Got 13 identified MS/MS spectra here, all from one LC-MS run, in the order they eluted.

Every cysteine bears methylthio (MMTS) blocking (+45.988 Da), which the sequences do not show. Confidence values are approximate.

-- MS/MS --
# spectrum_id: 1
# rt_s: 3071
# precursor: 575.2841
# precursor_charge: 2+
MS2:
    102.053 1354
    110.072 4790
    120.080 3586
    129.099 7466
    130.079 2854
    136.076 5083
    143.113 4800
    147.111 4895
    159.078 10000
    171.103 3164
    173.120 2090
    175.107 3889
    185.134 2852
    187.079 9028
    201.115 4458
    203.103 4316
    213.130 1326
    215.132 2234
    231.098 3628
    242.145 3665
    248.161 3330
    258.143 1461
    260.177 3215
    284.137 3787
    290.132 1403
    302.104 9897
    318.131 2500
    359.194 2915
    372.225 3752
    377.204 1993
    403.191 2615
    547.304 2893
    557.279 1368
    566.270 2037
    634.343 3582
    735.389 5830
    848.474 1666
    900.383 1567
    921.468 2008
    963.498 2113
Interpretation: DADLTSAVETK (99%)
Explained intensity: 35%; Protein's organism: Gallus gallus; Measured neutral mass: 1148.554 Da
Fragment assignments:
159.078 → a2
302.104 → b3
735.389 → y7
147.111 → y1
634.343 → y6
248.161 → y2
359.194 → y3-H2O
547.304 → y5
963.498 → y9
377.204 → y3
848.474 → y8
258.143 → internal-SAV

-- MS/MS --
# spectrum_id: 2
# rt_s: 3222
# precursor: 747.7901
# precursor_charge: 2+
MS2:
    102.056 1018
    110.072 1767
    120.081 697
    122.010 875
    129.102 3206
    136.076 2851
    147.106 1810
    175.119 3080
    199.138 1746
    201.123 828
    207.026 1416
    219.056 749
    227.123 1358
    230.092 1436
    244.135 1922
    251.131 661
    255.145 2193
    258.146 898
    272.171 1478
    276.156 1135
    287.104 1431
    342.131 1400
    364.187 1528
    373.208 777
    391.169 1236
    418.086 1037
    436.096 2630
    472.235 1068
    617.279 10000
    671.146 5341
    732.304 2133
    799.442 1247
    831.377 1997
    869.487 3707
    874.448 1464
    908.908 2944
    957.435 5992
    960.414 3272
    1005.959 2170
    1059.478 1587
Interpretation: CGGGDVEVDPEDEK (99%)
Explained intensity: 39%; Protein's organism: Gallus gallus; Measured neutral mass: 1493.566 Da
Fragment assignments:
617.279 → y5
960.414 → y8
129.102 → y1-H2O
436.096 → b5
732.304 → y6
831.377 → y7
1059.478 → y9
207.026 → b2
342.131 → internal-DPE
276.156 → y2
418.086 → b5-H2O
102.056 → imm E
258.146 → y2-H2O
122.010 → a1

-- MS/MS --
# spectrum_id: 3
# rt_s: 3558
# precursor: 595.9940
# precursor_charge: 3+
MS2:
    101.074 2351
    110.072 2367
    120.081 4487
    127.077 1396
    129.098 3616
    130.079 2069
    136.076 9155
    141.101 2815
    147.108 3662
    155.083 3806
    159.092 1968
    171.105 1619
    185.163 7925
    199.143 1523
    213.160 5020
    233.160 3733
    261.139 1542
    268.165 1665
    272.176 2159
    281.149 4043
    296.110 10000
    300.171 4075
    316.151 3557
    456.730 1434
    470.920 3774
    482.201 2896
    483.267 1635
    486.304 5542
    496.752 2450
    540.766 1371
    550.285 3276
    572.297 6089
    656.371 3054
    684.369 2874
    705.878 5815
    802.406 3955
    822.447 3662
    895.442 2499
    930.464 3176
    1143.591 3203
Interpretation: VIYPGLPSHPQHELAK (90%)
Explained intensity: 34%; Protein's organism: Gallus gallus; Measured neutral mass: 1784.960 Da
Fragment assignments:
136.076 → imm Y
185.163 → a2
572.297 → y10++
705.878 → y13++
213.160 → b2
470.920 → y13+++
822.447 → y7
1143.591 → y10
110.072 → imm H
268.165 → internal-PGL

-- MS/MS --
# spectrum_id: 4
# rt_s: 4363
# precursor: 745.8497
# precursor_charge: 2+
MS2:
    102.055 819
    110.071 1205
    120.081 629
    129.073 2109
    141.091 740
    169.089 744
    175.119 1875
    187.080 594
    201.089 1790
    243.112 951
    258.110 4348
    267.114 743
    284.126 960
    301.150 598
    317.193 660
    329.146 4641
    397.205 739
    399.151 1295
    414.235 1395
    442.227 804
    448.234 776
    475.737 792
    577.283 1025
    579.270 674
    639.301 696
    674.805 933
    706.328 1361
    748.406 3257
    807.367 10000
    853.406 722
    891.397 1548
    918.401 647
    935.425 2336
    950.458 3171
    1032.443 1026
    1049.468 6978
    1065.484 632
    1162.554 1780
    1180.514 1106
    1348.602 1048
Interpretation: AGEAINQPMMMAAR (99%)
Explained intensity: 60%; Protein's organism: Gallus gallus; Measured neutral mass: 1489.685 Da
Fragment assignments:
807.367 → y7
1049.468 → y9
329.146 → b4
258.110 → b3
935.425 → y8
175.119 → y1
201.089 → internal-EA
1162.554 → y10
414.235 → a5
1032.443 → y9-NH3
102.055 → imm E
442.227 → b5
448.234 → y4
579.270 → y5
317.193 → y3
918.401 → y8-NH3
301.150 → a4

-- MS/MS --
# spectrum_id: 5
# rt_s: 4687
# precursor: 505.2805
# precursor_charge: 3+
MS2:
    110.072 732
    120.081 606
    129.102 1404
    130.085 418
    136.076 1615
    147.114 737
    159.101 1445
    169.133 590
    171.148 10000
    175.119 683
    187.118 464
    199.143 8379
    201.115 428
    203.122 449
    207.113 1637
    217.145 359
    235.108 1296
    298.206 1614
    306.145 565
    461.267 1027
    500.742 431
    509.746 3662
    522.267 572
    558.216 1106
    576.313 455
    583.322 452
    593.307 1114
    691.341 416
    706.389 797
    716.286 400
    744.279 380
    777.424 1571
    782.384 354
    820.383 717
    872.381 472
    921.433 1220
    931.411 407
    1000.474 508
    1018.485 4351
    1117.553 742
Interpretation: VVVVVPTEDDWKK (99%)
Explained intensity: 62%; Protein's organism: Gallus gallus; Measured neutral mass: 1512.820 Da
Fragment assignments:
171.148 → a2
199.143 → b2
1018.485 → y8
509.746 → y8++
129.102 → y1-H2O
921.433 → y7
1117.553 → y9
147.114 → y1
820.383 → y6
1000.474 → y8-H2O
576.313 → y4
500.742 → y8-H2O++
130.085 → y1-NH3
691.341 → y5
744.279 → internal-PTEDDW
Further peaks fit a co-eluting peptide: AYALAFAER, 2+, precursor 506.27. Ions: y1 175.119, b2 235.108, b3 306.145, y4 522.267, y5 593.307, y6 706.389, y7 777.424

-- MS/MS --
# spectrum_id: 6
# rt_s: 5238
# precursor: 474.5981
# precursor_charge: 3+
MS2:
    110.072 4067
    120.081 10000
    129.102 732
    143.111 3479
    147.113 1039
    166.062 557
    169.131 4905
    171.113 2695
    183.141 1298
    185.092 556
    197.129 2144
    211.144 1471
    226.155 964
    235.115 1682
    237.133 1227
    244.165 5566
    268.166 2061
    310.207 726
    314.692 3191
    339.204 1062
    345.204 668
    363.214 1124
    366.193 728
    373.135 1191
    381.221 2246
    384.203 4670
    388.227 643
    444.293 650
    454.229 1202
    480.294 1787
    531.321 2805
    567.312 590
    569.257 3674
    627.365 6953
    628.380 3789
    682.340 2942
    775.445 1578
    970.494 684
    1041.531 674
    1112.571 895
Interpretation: IPVAADDIFVHPK (99%)
Explained intensity: 76%; Protein's organism: Gallus gallus; Measured neutral mass: 1420.772 Da
Fragment assignments:
120.081 → imm F
627.365 → y5
244.165 → y2
169.131 → internal-PV-CO
384.203 → internal-FVH
110.072 → imm H
569.257 → internal-PVAADD
682.340 → b7
171.113 → internal-VA
381.221 → y3
197.129 → internal-PV
268.166 → internal-PVA
480.294 → y4
211.144 → b2
237.133 → internal-VH
454.229 → internal-PVAAD
373.135 → internal-AADD
363.214 → y3-H2O
339.204 → internal-PVAA
147.113 → y1
226.155 → y2-H2O
1112.571 → y10
129.102 → y1-H2O
310.207 → b3
970.494 → y8
1041.531 → y9
567.312 → b6

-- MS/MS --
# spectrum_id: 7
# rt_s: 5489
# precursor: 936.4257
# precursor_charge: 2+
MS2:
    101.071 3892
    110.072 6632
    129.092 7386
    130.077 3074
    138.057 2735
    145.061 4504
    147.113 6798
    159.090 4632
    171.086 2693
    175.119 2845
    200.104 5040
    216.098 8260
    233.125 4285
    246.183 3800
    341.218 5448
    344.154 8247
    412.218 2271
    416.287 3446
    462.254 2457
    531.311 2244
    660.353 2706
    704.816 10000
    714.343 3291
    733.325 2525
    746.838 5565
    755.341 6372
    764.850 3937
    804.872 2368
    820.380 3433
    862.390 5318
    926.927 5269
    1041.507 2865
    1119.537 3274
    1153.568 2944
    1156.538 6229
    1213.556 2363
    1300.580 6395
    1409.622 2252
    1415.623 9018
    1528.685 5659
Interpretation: SGAQLDSCEFKEDGLVK (99%)
Explained intensity: 41%; Measured neutral mass: 1870.837 Da
Fragment assignments:
1415.623 → y12
216.098 → b3
344.154 → b4
147.113 → y1
1300.580 → y11
1528.685 → y13
145.061 → b2
764.850 → y13++
101.071 → imm Q
246.183 → y2
416.287 → y4
820.380 → y14-NH3++
660.353 → y6
1213.556 → y10
531.311 → y5

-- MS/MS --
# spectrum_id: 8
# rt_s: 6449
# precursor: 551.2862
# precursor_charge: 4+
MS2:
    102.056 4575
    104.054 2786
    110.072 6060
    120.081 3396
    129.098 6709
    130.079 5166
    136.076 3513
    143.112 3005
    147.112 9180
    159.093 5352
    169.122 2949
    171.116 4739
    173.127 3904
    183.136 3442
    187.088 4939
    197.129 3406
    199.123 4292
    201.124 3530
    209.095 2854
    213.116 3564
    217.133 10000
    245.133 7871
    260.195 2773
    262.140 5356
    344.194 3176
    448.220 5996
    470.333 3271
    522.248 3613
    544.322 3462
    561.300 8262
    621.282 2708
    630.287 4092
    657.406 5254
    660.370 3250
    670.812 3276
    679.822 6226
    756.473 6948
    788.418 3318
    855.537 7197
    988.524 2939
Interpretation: VPLENESHHVSELAVLWDK (90%)
Explained intensity: 35%; Protein's organism: Gallus gallus; Measured neutral mass: 2201.116 Da
Fragment assignments:
147.112 → y1
561.300 → y4
679.822 → b12++
110.072 → imm H
448.220 → y3
262.140 → y2
159.093 → imm W
102.056 → imm E
522.248 → b9++
197.129 → b2
670.812 → b12-H2O++
660.370 → y5
Further peaks fit a co-eluting peptide: MLVVLLQGAR, 2+, precursor 550.34. Ions: b2 245.133, y5 544.322, y6 657.406, y7 756.473, y8 855.537

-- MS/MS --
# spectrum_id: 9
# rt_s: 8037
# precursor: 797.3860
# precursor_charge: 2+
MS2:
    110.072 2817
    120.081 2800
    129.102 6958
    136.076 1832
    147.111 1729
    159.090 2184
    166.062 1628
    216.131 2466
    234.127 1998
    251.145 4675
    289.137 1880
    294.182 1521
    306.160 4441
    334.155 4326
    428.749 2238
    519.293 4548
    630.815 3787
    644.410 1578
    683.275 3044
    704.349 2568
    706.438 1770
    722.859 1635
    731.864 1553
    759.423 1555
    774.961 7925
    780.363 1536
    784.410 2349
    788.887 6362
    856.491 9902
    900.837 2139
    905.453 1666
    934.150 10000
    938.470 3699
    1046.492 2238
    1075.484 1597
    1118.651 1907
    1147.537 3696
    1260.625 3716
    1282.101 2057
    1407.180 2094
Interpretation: WFLTCLHQPQFK (99%)
Explained intensity: 40%; Measured neutral mass: 1592.757 Da
Fragment assignments:
129.102 → y1-H2O
519.293 → y4
306.160 → a2
334.155 → b2
630.815 → y10++
1260.625 → y10
1147.537 → y9
110.072 → imm H
120.081 → imm F
704.349 → y11++
784.410 → y6
1046.492 → y8
159.090 → imm W
147.111 → y1
1075.484 → b8
294.182 → y2

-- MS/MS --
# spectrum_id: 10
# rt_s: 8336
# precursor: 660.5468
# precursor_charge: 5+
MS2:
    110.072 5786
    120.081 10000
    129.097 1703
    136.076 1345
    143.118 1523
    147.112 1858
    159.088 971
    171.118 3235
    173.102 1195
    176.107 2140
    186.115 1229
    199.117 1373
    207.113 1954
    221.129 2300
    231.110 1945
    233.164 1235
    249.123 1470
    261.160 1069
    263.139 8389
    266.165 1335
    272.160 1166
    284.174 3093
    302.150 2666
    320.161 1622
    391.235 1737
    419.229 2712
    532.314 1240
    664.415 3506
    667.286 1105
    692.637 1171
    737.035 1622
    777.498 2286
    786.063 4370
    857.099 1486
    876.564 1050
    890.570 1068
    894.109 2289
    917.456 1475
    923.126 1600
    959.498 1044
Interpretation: FTAVIPTNVFGPHDNFNIEDGHVLPGLIHK (90%)
Explained intensity: 60%; Protein's organism: Gallus gallus; Measured neutral mass: 3297.698 Da
Fragment assignments:
120.081 → imm F
110.072 → imm H
786.063 → y21+++
664.415 → y6
284.174 → y2
419.229 → b4
302.150 → b3-H2O
221.129 → a2
777.498 → y7
231.110 → b2-H2O
147.112 → y1
391.235 → a4
320.161 → b3
737.035 → y20+++
923.126 → y25+++
857.099 → y23+++
249.123 → b2
532.314 → b5
272.160 → internal-TAV
876.564 → y8
959.498 → y17++

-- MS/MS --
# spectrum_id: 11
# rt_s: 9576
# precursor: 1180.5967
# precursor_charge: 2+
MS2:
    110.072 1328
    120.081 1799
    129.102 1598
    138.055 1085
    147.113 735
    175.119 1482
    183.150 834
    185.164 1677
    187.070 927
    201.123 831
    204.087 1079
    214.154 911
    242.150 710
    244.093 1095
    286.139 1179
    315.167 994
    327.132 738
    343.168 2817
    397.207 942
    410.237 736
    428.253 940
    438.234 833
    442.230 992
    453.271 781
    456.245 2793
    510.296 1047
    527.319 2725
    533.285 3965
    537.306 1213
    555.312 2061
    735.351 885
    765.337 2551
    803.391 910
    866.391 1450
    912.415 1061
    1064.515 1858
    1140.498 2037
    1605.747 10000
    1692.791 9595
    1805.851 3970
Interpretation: LVGEGVISPTDLDVVMSDGLGMR (90%)
Explained intensity: 67%; Protein's organism: Gallus gallus; Measured neutral mass: 2359.179 Da
Fragment assignments:
1605.747 → y15
1692.791 → y16
1805.851 → y17
533.285 → y5
456.245 → b5
527.319 → a6
555.312 → b6
1064.515 → y10
185.164 → a2
175.119 → y1
866.391 → y8
537.306 → b6-H2O
286.139 → internal-VGE
244.093 → internal-GEG
428.253 → a5
187.070 → internal-GE
803.391 → y15++
735.351 → y7
438.234 → b5-H2O
201.123 → internal-IS

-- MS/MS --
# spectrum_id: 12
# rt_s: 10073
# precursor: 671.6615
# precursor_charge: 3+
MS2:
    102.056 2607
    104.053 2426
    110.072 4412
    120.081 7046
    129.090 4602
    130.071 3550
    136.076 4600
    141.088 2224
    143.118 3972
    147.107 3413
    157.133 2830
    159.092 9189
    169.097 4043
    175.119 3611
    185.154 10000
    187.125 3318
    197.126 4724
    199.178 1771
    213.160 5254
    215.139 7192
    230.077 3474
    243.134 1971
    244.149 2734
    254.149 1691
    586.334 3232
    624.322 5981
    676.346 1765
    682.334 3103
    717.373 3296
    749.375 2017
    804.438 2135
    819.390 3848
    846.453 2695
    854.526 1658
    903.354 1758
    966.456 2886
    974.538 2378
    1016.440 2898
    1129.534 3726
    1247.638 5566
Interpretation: EIDNFFPALFHYMNVR (90%)
Explained intensity: 37%; Protein's organism: Gallus gallus; Measured neutral mass: 2011.963 Da
Fragment assignments:
215.139 → a2
120.081 → imm F
624.322 → y10++
1247.638 → y10
136.076 → imm Y
110.072 → imm H
819.390 → y6
175.119 → y1
682.334 → y5
966.456 → y7
102.056 → a1
104.053 → imm M
243.134 → b2

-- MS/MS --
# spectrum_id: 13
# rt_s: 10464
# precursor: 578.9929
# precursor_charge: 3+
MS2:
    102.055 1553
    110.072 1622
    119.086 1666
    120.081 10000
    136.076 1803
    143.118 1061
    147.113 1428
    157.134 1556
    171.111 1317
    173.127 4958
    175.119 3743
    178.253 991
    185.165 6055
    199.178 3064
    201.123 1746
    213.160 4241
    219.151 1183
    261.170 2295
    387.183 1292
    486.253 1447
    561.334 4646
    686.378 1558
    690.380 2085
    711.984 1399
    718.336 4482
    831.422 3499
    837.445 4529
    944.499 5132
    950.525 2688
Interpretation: TVSDLAVVLFETATLR (90%)
Explained intensity: 60%; Measured neutral mass: 1733.957 Da
Fragment assignments:
120.081 → imm F
185.165 → internal-VL-CO
173.127 → a2
561.334 → y5
837.445 → y7
213.160 → internal-VL
175.119 → y1
950.525 → y8
690.380 → y6
201.123 → b2
686.378 → b7
102.055 → imm E
171.111 → internal-AV
143.118 → internal-AV-CO

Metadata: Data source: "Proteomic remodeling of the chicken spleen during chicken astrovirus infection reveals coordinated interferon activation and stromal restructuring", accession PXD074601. Taxon: Gallus gallus. The study asks how chicken astrovirus infection, linked to white chick syndrome, changes the spleen proteome. Twenty-one-day-old specific-pathogen-free White Leghorn chickens were orally infected with the virus or given PBS, and spleens taken 4 days later were compared by label-free quantitative proteomics and integrated with earlier RNA-seq data. Conditions of this sample: strain: specific-pathogen-free White Leghorn; material: spleen; time: 4 days post-infection. The digestion used trypsin. Instrument used: Q Exactive.